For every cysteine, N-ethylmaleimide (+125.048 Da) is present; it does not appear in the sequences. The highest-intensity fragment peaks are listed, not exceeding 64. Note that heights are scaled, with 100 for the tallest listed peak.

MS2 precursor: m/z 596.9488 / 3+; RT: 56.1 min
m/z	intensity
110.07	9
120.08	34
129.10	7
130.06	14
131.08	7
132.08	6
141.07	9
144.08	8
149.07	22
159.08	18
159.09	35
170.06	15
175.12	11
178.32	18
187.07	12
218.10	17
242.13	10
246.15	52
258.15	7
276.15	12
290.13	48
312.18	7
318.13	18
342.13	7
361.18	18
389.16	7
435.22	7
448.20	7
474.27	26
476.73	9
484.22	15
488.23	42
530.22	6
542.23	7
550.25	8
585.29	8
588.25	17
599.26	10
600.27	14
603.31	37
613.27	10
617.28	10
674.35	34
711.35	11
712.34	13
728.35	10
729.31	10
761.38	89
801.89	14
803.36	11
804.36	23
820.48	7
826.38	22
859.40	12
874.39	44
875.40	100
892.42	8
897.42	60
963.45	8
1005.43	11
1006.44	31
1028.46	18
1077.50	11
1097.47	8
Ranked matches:
  ADFAAHVNAMSAEIDAR (confident)
Modified residues: none | Theoretical neutral mass: 1787.8261 Da | Matched intensity: 52% | Backbone bonds with an ion: 14 of 16 | Neutral mass: 1787.825 Da | Residues whose order the peaks leave open: A4-H6
Ion assignments: imm H 110.07; imm F 120.08; a(2)+ 159.08; y(1)+ 175.12; b(2)+ 187.07; y(2)+ 246.15; y(3)+ 361.18; y(4)+ 474.27; y(5)+ 603.31; b(6)+ 613.27; y(6)+ 674.35; b(7)+ 712.34; y(14)++ 728.35; y(7)+ 761.38; y(15)++ 801.89; b(8)+ 826.38; y(16)++ 859.40; y(8)-NH3+ 875.40; y(8)+ 892.42; b(9)+ 897.42; y(9)+ 963.45; b(10)+ 1028.46; y(10)+ 1077.50; b(11)-H2O+ 1097.47

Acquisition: The study's record names Yarrowia lipolytica and Rhodotorula toruloides. Conditions of this sample: strain: IFO0880; material: cells; method: label-free data-dependent acquisition, Orbitrap Fusion Lumos. The digesting enzyme was trypsin. Fragmentation: HCD.